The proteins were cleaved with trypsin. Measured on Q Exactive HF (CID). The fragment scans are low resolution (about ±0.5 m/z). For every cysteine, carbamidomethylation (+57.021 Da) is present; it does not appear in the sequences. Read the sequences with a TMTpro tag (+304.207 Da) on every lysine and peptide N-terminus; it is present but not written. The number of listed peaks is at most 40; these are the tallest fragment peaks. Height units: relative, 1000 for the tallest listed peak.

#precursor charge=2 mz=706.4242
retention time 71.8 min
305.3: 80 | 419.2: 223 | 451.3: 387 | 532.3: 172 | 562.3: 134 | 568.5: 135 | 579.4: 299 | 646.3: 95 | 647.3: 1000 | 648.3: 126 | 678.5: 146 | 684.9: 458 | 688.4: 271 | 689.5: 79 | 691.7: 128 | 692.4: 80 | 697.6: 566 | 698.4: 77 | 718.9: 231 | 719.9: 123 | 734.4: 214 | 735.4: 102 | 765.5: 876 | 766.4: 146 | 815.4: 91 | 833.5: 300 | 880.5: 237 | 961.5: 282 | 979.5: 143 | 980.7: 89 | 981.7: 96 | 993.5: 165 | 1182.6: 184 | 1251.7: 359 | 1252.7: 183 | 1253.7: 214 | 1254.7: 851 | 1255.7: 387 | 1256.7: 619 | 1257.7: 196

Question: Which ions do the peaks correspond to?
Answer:
451.3: y1+ +K
579.4: y2+ +Q
678.5: y3+ +V
765.5: y4+ +S
880.5: y5+ +D
993.5: y6+ +L
419.2: b1+ +N
532.3: b2+ +L
647.3: b3+ +D
734.4: b4+ +S
833.5: b5+ +V
961.5: b6+ +Q
562.3: y2-NH3+
815.4: b5-H2O+
697.6: p-H2O++
648.3: b3+ isotope
735.4: b4+ isotope
766.4: y4+ isotope

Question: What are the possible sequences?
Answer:
- NLDSVQK, probability 99%

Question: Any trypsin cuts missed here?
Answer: It has none.

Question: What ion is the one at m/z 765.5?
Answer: Peak m/z 765.5 -> y4+: the last 4 residues (SVQK), charge 1+.